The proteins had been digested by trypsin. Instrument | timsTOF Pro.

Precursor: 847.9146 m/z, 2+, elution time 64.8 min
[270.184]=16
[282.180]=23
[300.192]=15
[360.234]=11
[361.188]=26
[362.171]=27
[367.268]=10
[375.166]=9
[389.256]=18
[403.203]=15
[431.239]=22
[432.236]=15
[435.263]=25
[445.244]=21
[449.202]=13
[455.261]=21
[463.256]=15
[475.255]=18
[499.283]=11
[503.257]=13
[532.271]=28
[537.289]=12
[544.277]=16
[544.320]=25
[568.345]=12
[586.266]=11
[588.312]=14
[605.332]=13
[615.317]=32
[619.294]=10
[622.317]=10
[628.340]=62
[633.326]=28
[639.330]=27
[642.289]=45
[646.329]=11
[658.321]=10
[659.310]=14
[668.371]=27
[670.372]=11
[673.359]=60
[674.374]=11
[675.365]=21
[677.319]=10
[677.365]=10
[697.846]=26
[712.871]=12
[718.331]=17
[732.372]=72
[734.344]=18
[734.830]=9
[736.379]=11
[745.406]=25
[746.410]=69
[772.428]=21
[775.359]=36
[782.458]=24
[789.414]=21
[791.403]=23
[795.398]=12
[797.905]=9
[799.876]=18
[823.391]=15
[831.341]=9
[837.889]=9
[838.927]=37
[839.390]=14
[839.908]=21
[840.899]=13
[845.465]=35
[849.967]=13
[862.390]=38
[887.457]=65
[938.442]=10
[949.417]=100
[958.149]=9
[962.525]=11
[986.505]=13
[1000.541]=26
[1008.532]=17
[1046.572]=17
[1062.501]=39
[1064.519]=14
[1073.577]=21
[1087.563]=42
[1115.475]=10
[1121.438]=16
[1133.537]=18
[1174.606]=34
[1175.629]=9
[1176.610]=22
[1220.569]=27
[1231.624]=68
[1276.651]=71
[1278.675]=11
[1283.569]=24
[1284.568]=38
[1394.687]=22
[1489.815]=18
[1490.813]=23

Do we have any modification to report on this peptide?
No, there is none to report.

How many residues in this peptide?
It has 17 residues.

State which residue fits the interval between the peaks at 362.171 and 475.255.
Measured gap 113.084 versus residue mass 113.084: a match to leucine or isoleucine (L/I).

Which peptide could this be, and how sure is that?
DVFLSAISSGADSPNSK
Posterior probability: 99%

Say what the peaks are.
949.417  y10
746.410  b7
1062.501  y11
862.390  y9
838.927  precursor-18^2+
775.359  y8
615.317  b6-18
532.271  y5
633.326  b6
362.171  b3
1220.569  y13
445.244  y4
475.255  b4
1133.537  y12
718.331  y7
544.277  b5-18
839.390  precursor-17^2+
605.332  a6
658.321  y14-18^2+